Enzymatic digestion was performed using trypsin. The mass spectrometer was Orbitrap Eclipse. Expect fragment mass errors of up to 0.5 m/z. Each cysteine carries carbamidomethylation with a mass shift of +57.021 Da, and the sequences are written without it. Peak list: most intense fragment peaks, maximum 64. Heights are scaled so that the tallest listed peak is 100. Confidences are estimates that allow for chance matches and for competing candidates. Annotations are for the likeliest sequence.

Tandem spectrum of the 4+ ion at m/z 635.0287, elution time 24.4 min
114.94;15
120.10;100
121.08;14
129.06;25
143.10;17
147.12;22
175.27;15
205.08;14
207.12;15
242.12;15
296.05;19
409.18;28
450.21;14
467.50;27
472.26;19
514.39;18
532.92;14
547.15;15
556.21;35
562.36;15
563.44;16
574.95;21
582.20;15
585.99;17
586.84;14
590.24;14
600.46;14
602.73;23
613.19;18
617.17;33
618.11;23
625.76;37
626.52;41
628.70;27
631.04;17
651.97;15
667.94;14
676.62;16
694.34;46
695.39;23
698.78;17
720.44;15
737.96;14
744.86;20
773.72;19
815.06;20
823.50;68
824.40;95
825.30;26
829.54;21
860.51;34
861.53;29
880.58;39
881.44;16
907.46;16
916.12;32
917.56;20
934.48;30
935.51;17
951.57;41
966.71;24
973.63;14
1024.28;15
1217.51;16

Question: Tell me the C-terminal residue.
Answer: The residue is lysine (K).

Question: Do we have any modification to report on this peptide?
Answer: Modifications to report: none.

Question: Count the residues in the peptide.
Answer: Number of residues: 24.

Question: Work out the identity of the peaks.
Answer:
* 147.12 = y1 +K
* 207.12 = y3^2 +HE
* 613.19 = y5 +AE
* 829.54 = y7 +SE
* 1217.51 = y11
* 737.96 = y13^2 +KE
* 823.50 = y15^2 +GD
* 880.58 = y16^2 +I
* 916.12 = y17^2 +A
* 966.71 = y18^2 +T
* 143.10 = b2 +AA
* 129.06 = y1-18
* 651.97 = b13-18^2
* 114.94 = a2
* 120.10 = imm. F

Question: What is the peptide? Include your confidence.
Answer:
* AAFSDNTAIGDKEGSEDSEAEHEK: confident

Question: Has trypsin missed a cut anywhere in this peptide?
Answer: The chain stayed uncut after K12, which makes 1.

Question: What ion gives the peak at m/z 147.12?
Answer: What appears at m/z 147.12 is y1, namely the last residue (K), charge 1+.